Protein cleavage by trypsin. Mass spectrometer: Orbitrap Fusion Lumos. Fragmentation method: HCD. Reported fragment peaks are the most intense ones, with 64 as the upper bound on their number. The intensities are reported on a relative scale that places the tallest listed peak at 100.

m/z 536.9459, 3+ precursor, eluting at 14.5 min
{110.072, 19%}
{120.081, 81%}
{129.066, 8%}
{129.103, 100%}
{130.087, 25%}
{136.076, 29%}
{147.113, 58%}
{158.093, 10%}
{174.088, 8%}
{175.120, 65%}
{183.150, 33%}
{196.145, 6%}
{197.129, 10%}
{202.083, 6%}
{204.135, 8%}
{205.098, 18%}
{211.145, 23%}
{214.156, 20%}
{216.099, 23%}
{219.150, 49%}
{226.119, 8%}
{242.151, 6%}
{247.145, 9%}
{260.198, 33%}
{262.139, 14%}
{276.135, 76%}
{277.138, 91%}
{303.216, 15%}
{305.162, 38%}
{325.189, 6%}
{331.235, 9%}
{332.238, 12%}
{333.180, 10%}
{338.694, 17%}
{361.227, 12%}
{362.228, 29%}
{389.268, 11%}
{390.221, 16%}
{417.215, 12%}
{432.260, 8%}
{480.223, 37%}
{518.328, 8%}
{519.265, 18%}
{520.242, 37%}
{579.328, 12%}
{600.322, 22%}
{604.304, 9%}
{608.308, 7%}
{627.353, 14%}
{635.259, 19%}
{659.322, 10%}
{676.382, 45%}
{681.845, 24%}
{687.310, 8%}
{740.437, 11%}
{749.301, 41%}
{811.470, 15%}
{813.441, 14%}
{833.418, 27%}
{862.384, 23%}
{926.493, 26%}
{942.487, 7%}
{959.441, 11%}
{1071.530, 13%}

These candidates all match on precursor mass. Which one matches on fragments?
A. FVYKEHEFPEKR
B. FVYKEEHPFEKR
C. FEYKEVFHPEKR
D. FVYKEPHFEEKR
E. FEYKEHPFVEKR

Option: B; peptide: FVYKEEHPFEKR. b and y ions matched in the spectrum: 10 for A, 12 for B, 4 for C, 8 for D and 3 for E.

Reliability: almost certain, 99%
Ions assigned:
* 175.12 = y1
* 303.22 = y2
* 432.26 = y3
* 579.33 = y4
* 676.38 = y5
* 338.69 = y5++
* 813.44 = y6
* 942.49 = y7
* 1071.53 = y8
* 600.32 = y9++
* 681.85 = y10++
* 247.15 = b2
* 158.09 = y1-NH3
* 219.15 = a2
* 110.07 = imm(H)
* 120.08 = imm(F)
* 136.08 = imm(Y)